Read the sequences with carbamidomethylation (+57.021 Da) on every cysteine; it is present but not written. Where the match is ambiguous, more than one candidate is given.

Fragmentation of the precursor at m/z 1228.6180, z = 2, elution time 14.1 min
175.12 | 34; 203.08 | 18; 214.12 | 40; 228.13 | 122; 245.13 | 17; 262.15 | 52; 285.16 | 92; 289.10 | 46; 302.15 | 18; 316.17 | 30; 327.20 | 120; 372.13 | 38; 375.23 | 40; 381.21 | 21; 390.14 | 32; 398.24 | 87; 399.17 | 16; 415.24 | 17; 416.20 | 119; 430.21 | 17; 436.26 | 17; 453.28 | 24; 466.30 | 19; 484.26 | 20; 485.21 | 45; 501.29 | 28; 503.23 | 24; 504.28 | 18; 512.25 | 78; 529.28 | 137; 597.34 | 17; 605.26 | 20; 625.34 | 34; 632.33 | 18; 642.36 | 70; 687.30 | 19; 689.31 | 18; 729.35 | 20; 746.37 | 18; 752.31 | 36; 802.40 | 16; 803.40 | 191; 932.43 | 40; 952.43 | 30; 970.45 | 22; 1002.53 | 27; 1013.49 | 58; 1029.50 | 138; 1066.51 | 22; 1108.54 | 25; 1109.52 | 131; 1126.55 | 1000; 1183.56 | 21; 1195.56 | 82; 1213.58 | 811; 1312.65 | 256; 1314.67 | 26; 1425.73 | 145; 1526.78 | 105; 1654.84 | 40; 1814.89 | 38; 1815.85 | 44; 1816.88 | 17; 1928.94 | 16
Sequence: INVAMICQTLVSPPEGNQEISR
Match confidence: high
Elemental formula: C103H174N30O35S2
Share of listed intensity explained: 90%
Precursor neutral mass: 2455.221 Da
Peaks accounted for: [(175.12, "y1"), (203.08, "int AM"), (214.12, "int NV"), (228.13, "b2"), (245.13, "y2-NH3"), (262.15, "y2"), (285.16, "int NVA"), (289.10, "int CQ"), (302.15, "int VAM"), (316.17, "int AMI"), (327.20, "b3"), (372.13, "int CQT-H2O"), (375.23, "y3"), (381.21, "b4-NH3"), (390.14, "int CQT"), (398.24, "b4"), (415.24, "int VAMI"), (416.20, "int NVAM"), (501.29, "a5"), (503.23, "int ICQT"), (504.28, "y4"), (512.25, "b5-NH3"), (529.28, "b5"), (625.34, "b6-NH3"), (632.33, "y5"), (642.36, "b6"), (729.35, "y6-NH3"), (746.37, "y6"), (802.40, "b7"), (803.40, "y7"), (932.43, "y8"), (1013.49, "b9-H2O"), (1029.50, "y9"), (1108.54, "y10-H2O"), (1109.52, "y10-NH3"), (1126.55, "y10"), (1195.56, "y11-H2O"), (1213.58, "y11"), (1312.65, "y12"), (1425.73, "y13"), (1526.78, "y14"), (1654.84, "y15"), (1814.89, "y16")]

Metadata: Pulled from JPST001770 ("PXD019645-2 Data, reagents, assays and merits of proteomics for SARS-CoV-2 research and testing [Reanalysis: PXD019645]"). Digestion of the proteins employed trypsin. The experiment used Orbitrap Fusion Lumos as its mass spectrometer.